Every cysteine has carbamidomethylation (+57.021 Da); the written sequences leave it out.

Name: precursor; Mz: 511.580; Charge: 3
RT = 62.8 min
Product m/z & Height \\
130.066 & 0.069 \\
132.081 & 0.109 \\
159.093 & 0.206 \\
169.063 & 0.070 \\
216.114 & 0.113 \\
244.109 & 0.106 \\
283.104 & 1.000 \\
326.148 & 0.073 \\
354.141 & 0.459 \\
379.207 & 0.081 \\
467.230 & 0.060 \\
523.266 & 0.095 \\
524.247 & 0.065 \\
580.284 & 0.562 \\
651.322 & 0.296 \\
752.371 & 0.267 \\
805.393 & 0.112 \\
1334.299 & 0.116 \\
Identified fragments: {"379.207": "y3 +GFR", "523.266": "y5 +GS", "580.284": "y6 +G", "651.322": "y7 +A", "752.371": "y8 +T", "169.063": "b2 +[Gln->pyro-Glu]-QG", "283.104": "b3 +N", "354.141": "b4 +A", "467.230": "b5 +L", "524.247": "b6 +G", "805.393": "y9-H2O", "326.148": "a4", "216.114": "internal GW-CO", "244.109": "internal GW", "159.093": "imm. W"}
Proposed peptide: [Gln->pyro-Glu]-QGNALGWATAGGSGFR [99%]
Theoretical neutral mass: 1531.7168 Da; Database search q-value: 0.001

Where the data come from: Proteolytic enzyme: trypsin. Which fragmentation method? HCD.